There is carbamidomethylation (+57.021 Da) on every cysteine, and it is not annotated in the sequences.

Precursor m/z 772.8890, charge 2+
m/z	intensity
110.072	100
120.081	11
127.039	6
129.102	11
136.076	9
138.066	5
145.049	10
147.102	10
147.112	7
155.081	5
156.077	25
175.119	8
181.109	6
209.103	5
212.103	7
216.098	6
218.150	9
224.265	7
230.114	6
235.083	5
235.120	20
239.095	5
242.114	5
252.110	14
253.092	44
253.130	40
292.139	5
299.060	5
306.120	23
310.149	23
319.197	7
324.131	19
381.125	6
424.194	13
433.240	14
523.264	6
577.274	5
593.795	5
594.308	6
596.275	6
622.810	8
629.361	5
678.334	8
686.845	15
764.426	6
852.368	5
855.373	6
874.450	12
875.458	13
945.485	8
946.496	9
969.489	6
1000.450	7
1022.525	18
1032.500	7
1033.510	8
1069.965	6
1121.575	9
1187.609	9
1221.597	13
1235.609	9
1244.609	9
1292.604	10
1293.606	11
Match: TAHNVEEAFINTAK - 99%
Elemental formula: C67H105N19O23 | Bonds covered: 10 of 13 | Order not fixed by the main ion series: T1-A2, F9-I10
Annotation:
* 110.072 = imm H
* 120.081 = imm F
* 129.102 = y1-H2O
* 147.112 = y1
* 155.081 = b2-H2O
* 218.150 = y2
* 292.139 = b3-H2O
* 310.149 = b3
* 319.197 = y3
* 424.194 = b4
* 433.240 = y4
* 523.264 = b5
* 678.334 = y12-NH3^2+
* 686.845 = y12^2+
* 764.426 = y7
* 852.368 = b8
* 875.458 = y8-H2O
* 1022.525 = y9
* 1121.575 = y10
* 1235.609 = y11

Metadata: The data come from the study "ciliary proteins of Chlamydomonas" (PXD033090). Sampled organism(s): Chlamydomonas reinhardtii. Conditions of this sample: strain: 21gr (CC-1690, mt+); genotype: wild type; material: cilia. The proteins were cleaved with trypsin. Spectra were recorded on Q Exactive HF using HCD fragmentation.